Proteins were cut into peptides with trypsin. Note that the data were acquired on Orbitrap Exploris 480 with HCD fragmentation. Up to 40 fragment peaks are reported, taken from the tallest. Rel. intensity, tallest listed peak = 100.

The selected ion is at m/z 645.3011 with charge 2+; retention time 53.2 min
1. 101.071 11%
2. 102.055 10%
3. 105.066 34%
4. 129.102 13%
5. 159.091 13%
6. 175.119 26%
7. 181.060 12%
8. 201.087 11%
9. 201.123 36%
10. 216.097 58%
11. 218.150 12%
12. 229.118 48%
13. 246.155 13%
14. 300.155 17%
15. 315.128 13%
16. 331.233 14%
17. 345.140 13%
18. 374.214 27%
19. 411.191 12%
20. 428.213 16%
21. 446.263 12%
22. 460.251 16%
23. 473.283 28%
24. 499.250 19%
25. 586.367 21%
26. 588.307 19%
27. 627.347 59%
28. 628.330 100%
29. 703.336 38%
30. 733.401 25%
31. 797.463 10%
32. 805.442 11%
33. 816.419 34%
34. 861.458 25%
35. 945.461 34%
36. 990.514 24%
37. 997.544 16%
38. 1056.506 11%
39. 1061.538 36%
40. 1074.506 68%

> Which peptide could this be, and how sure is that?
* SQEELDQGLDR | 99%

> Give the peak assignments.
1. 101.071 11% [immonium Q]
2. 102.055 10% [immonium E]
3. 105.066 34% [unknown]
4. 129.102 13% [unknown]
5. 159.091 13% [unknown]
6. 175.119 26% [y1]
7. 181.060 12% [unknown]
8. 201.087 11% [unknown]
9. 201.123 36% [unknown]
10. 216.097 58% [b2]
11. 218.150 12% [unknown]
12. 229.118 48% [unknown]
13. 246.155 13% [unknown]
14. 300.155 17% [unknown]
15. 315.128 13% [unknown]
16. 331.233 14% [unknown]
17. 345.140 13% [b3]
18. 374.214 27% [unknown]
19. 411.191 12% [unknown]
20. 428.213 16% [unknown]
21. 446.263 12% [unknown]
22. 460.251 16% [y4]
23. 473.283 28% [unknown]
24. 499.250 19% [unknown]
25. 586.367 21% [unknown]
26. 588.307 19% [y5]
27. 627.347 59% [unknown]
28. 628.330 100% [unknown]
29. 703.336 38% [y6]
30. 733.401 25% [unknown]
31. 797.463 10% [unknown]
32. 805.442 11% [unknown]
33. 816.419 34% [y7]
34. 861.458 25% [unknown]
35. 945.461 34% [y8]
36. 990.514 24% [unknown]
37. 997.544 16% [unknown]
38. 1056.506 11% [unknown]
39. 1061.538 36% [unknown]
40. 1074.506 68% [y9]
Apparently also in the isolation window: VEAEQM[Oxidation]IVQAR (2+, m/z 645.33): b2 229.118, y2 246.155, b3 300.155, y3 374.214, y4 473.283, y5 586.367, y6 733.401, y7 861.458, y9 1061.538